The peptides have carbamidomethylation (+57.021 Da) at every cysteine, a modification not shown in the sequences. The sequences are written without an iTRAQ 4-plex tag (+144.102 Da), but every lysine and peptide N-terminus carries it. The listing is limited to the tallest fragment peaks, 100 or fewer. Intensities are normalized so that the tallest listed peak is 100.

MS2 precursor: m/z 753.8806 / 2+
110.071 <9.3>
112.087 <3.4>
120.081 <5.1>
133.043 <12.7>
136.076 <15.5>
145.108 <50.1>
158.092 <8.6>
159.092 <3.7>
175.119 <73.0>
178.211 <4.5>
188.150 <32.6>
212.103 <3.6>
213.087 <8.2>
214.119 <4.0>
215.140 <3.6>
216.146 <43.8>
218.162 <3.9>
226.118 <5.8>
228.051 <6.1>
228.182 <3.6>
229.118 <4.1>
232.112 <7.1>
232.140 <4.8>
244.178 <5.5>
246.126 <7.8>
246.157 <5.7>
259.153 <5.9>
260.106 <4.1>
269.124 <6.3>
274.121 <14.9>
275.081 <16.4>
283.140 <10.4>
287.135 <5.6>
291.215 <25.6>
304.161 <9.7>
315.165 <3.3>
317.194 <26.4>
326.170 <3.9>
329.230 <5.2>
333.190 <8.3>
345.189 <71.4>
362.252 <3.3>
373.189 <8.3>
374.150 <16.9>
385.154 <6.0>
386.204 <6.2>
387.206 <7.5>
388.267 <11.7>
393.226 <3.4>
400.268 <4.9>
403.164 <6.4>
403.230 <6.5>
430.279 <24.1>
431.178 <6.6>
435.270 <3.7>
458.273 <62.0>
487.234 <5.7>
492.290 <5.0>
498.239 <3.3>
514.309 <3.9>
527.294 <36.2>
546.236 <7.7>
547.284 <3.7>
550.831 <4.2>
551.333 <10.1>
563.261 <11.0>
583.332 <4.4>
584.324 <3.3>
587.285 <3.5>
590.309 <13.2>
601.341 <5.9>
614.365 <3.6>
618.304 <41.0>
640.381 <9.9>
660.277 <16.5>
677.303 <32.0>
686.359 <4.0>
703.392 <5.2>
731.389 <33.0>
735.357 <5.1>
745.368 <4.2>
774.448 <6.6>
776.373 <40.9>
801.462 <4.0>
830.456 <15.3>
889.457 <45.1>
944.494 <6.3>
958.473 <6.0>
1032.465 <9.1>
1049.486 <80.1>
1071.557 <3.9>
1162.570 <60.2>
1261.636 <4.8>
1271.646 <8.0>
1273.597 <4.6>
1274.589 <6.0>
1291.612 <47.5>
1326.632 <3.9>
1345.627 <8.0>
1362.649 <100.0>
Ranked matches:
#1 AELCLVNCVER (very high, 99%)
Mods: only the fixed ones; Explained intensity: 70%; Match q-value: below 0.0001; Protein: Putative mitochondrial import inner membrane translocase subunit Tim8 A-B (Timm8a2, Q4FZG7); Observed mass: 1505.747 Da
Explained peaks:
y8	1049.49
y1	175.12
b2	345.19
b3	458.27
y9	1162.57
cleaved tag	145.11
y10	1291.61
y7	889.46
b1	216.15
b4	618.30
y6	776.37
b5	731.39
a1	188.15
y5	677.30
a2	317.19
a3	430.28
internal VNC	374.15
y5-NH3	660.28
internal NC	275.08
b6	830.46
internal LC	274.12
a4	590.31
imm C(cam)	133.04
y4	563.26
y2	304.16
y8-NH3	1032.47
y1-NH3	158.09
internal CLV	373.19
internal LC-CO	246.13
y4-NH3	546.24
internal LCL	387.21
internal CV-CO	232.11
y3	403.23
internal ELC	403.16
b7	944.49
y3-NH3	386.20
y10-NH3	1274.59
internal ELC-H2O	385.15
internal CLVN	487.23
y2-NH3	287.14
a5	703.39
y10-H2O	1273.60
precursor-NH3++	745.37
internal CV	260.11
internal VE	229.12
internal VN	214.12
imm R-NH3	112.09

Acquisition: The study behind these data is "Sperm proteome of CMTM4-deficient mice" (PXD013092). The sample originates from Mus musculus. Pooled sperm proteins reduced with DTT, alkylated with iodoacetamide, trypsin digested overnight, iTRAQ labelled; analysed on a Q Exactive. Recorded for this sample: material: sperm; itraq mix: Cmtm4 knockout and wild type. Digestion enzyme: trypsin. The instrument used was Q Exactive.